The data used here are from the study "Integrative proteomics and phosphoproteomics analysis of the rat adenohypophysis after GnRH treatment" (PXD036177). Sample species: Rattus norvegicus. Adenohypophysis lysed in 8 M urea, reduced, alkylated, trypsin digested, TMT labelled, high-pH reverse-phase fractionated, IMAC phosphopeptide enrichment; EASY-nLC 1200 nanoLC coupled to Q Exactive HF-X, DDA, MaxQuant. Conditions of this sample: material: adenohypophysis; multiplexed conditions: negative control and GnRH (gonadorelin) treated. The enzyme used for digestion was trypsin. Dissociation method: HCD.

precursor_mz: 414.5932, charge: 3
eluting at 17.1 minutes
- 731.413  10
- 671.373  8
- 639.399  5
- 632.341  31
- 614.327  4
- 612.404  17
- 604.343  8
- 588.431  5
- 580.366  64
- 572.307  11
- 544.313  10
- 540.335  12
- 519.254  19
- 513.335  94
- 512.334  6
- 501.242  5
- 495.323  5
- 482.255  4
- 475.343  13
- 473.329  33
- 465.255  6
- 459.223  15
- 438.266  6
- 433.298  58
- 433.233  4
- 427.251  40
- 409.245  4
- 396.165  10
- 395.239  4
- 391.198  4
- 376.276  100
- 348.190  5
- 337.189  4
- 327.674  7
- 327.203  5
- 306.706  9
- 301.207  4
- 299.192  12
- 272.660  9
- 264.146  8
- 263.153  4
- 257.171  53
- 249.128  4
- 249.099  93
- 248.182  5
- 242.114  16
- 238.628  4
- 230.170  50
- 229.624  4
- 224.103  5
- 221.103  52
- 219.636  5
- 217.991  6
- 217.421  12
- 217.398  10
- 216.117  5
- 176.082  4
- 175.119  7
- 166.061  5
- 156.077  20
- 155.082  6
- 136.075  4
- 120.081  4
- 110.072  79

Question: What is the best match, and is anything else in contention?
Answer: [TMT6plex]-HASEIVK[TMT6plex] - good

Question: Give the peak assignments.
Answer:
m/z 110.072: Imm-H
m/z 219.636: b2++
m/z 230.170: whole tag
m/z 263.153: b3++
m/z 327.674: b4++
m/z 376.276: y1
m/z 438.266: b2
m/z 475.343: y2
m/z 588.431: y3

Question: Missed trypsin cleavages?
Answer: Count: 0.

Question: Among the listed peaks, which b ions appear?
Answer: b2, b3 and b4.

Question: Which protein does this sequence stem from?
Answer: DOP1 leucine zipper like protein B (Dop1b, A0ABK0LFK5), residues 424 to 430; number of other genes with the same peptide: 1.

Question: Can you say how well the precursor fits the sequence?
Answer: Taking 414.5921 as the calculated m/z, the error equals +2.6 ppm.